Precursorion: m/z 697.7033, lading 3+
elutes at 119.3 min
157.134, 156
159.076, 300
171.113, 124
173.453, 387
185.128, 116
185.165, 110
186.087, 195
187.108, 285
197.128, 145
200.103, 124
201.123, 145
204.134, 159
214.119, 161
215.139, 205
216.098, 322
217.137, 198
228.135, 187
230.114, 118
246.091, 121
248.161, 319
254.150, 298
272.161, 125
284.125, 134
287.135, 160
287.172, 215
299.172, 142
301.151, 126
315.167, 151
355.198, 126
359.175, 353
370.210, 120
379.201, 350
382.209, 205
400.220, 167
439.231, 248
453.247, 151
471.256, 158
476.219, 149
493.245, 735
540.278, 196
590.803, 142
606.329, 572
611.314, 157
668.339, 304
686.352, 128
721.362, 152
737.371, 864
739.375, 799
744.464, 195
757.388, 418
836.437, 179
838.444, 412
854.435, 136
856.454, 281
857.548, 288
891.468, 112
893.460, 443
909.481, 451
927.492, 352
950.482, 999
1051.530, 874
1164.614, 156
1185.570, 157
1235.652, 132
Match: GAGTGLTGAAVAITGGVMLNMTK
Confidence: secure
Other candidates: none close
PTMs: none
Chemical formula: C88H155N25O29S2
Mass error: +0.8 ppm
Share of listed intensity explained: 77%
Protein match: Putative glycolate oxidase, subunit GlcD (glcD, D5REL4)
Position in protein: 78-100
Taxon: Fusobacterium nucleatum
Precursor neutral mass: 2090.088 Da
Order not fixed by the main ion series: G1-G3, G5-A9, T22-K23
Fragment ions:
157.134, 156 <internal AI-28>
159.076, 300 <internal GT>
171.113, 124 <internal GL>
173.453, 387 <unknown>
185.128, 116 <internal AI>
185.165, 110 <unknown>
186.087, 195 <b(3)>
187.108, 285 <unknown>
197.128, 145 <internal LT-18>
200.103, 124 <internal GAA>
201.123, 145 <unknown>
204.134, 159 <unknown>
214.119, 161 <internal GGV>
215.139, 205 <internal LT>
216.098, 322 <internal GTG>
217.137, 198 <unknown>
228.135, 187 <internal LN>
230.114, 118 <internal AGT>
246.091, 121 <internal NM>
248.161, 319 <y(2)>
254.150, 298 <internal TGL-18>
272.161, 125 <internal TGL>
284.125, 134 <unknown>
287.135, 160 <b(4)>
287.172, 215 <unknown>
299.172, 142 <internal GAAV>
301.151, 126 <internal TGAA>
315.167, 151 <internal TGGV>
355.198, 126 <unknown>
359.175, 353 <internal MLN>
370.210, 120 <unknown>
379.201, 350 <y(3)>
382.209, 205 <unknown>
400.220, 167 <unknown>
439.231, 248 <b(6)-18>
453.247, 151 <unknown>
471.256, 158 <unknown>
476.219, 149 <y(4)-17>
493.245, 735 <y(4)>
540.278, 196 <b(7)-18>
590.803, 142 <unknown>
606.329, 572 <y(5)>
611.314, 157 <unknown>
668.339, 304 <b(9)-18>
686.352, 128 <b(9)>
721.362, 152 <unknown>
737.371, 864 <y(6)>
739.375, 799 <b(10)-18>
744.464, 195 <unknown>
757.388, 418 <b(10)>
836.437, 179 <y(7)>
838.444, 412 <b(11)-18>
854.435, 136 <unknown>
856.454, 281 <b(11)>
857.548, 288 <unknown>
891.468, 112 <unknown>
893.460, 443 <y(8)>
909.481, 451 <b(12)-18>
927.492, 352 <b(12)>
950.482, 999 <y(9)>
1051.530, 874 <y(10)>
1164.614, 156 <y(11)>
1185.570, 157 <unknown>
1235.652, 132 <y(12)>

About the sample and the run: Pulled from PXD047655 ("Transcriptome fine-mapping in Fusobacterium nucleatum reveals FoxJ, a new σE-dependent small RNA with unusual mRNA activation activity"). The sample was taken from Fusobacterium nucleatum subsp. nucleatum ATCC 23726. Peptides were generated by digestion with trypsin. The spectra come from Orbitrap Fusion, and fragmentation was by HCD.